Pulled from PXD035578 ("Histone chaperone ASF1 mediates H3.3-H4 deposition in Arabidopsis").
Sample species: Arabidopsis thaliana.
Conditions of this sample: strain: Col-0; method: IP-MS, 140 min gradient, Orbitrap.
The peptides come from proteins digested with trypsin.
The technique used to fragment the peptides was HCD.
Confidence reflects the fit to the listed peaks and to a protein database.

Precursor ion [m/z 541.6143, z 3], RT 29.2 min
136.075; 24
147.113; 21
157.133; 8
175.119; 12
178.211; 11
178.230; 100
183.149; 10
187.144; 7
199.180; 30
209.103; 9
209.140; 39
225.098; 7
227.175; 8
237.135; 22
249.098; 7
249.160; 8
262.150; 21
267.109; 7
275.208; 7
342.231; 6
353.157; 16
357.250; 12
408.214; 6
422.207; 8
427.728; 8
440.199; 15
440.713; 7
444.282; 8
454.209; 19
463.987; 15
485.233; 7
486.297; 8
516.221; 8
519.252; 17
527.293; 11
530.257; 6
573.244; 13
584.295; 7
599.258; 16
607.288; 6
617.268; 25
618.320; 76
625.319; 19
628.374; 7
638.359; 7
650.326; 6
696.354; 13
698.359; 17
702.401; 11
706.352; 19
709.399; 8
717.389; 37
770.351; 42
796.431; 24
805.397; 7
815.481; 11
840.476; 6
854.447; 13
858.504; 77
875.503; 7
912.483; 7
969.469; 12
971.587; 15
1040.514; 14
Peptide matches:
1) TGH[+57.0215]YTPISAGHSPLK	doubtful
2) [+57.0215]-TGHYTPISAGHSPLK	doubtful
Fragment ions, assuming the first:
  136.075 imm. Y
  147.113 y1
  353.157 b3
  357.250 y3
  444.282 y4
  516.221 b4
  599.258 b5-H2O
  617.268 b5
  638.359 y6
  709.399 y7
  796.431 y8